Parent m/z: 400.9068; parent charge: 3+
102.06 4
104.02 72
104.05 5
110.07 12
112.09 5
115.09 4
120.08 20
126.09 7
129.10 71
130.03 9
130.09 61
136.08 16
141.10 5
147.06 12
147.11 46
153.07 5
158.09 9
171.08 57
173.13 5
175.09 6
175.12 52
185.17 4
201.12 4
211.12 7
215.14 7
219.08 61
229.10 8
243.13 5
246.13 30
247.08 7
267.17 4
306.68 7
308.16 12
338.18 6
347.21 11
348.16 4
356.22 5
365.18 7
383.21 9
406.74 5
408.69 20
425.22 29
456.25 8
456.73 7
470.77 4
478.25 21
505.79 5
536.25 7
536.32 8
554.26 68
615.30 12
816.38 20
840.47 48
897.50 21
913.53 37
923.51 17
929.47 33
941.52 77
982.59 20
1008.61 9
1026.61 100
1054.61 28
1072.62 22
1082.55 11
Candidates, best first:
* ARIDRVETLK (prob. 0.99)
Modified residues: none; Molecular formula: C51H93N17O16; Calculated mass: 1199.6986 Da; Precursor mass error: -0.0 ppm; Share of listed intensity explained: 40%; Bond coverage: 6 of 9; Protein's organism: Bacillus subtilis; Residues the ladder does not order: A1-D4
Matched peaks:
1026.61: a_9+
941.52: b_8+
129.10: y_1-H2O+
130.09: y_1-NH3+
840.47: b_7+
147.11: y_1+
913.53: a_8+
1054.61: b_9+
923.51: b_8-H2O+
456.25: b_4+
306.68: b_5++
211.12: b_2-NH3+
112.09: imm R-NH3
356.22: b_6++
102.06: imm E

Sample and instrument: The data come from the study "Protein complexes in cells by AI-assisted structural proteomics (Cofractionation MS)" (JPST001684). Organism of origin: Bacillus subtilis subsp. subtilis str. 168. Sample conditions: strain: 168. Cleaved with trypsin. The instrument was Q Exactive.